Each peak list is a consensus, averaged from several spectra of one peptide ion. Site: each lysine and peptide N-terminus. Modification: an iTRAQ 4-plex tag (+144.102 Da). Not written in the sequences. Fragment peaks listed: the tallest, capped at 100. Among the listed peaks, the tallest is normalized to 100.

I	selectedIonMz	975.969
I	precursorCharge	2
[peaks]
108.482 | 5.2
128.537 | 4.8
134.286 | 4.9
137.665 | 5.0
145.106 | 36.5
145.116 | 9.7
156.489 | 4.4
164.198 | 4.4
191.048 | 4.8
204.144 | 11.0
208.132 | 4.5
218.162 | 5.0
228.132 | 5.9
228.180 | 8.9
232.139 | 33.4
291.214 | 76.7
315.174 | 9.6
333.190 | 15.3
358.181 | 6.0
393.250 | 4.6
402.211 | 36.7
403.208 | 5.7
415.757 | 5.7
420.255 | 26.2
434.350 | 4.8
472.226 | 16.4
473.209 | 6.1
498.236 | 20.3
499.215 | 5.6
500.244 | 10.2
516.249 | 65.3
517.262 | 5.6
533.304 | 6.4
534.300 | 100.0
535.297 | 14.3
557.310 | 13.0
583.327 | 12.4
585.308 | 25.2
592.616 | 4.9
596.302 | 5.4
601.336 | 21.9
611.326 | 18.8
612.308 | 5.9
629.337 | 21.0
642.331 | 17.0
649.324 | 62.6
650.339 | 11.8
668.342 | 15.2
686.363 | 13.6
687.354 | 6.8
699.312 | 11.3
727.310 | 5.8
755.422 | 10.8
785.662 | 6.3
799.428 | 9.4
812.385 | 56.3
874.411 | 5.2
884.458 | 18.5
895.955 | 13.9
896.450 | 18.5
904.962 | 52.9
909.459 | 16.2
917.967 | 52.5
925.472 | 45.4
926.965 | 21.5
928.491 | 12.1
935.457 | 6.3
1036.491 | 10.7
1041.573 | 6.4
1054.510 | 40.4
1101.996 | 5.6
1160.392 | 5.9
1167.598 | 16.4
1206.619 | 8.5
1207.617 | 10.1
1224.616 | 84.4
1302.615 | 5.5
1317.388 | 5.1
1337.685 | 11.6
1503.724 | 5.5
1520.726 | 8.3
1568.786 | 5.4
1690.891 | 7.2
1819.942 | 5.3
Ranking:
#1 STS(+79.97)NIGIELYDNEK [95%]
#2 ST(+79.97)SNIGIELYDNEK [5%]
Positional isomers that this scan does not fully resolve.
Chemical formula: C75[13C]6H132N19[15N]2O32P | Theoretical neutral mass: 1949.9227 Da | Intensity explained: 61% | Bond coverage: 12 of 13 | Residues whose order the peaks leave open: S3-N4
Interpreted peaks for the first candidate: 145.106 is tag ion; 204.144 is a1; 228.132 is internal-NI; 232.139 is b1; 291.214 is y1; 315.174 is b2-H2O; 333.190 is b2; 402.211 is b3-H3PO4; 403.208 is b3-H3PO4 isotope; 420.255 is y2; 516.249 is b4-H3PO4; 534.300 is y3; 535.297 is y3 isotope; 629.337 is b5-H3PO4; 649.324 is y4; 686.363 is b6-H3PO4; 699.312 is a5; 727.310 is b5; 812.385 is y5; 925.472 is y6; 926.965 is p-H3PO4^2+; 928.491 is b8-H3PO4; 1036.491 is y7-H2O; 1041.573 is b9-H3PO4; 1054.510 is y7; 1167.598 is y8; 1206.619 is y9-H2O; 1207.617 is y9-H2O isotope; 1224.616 is y9; 1302.615 is b10; 1337.685 is y10

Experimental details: Sample: Plasmodium falciparum. The method of fragmentation was HCD.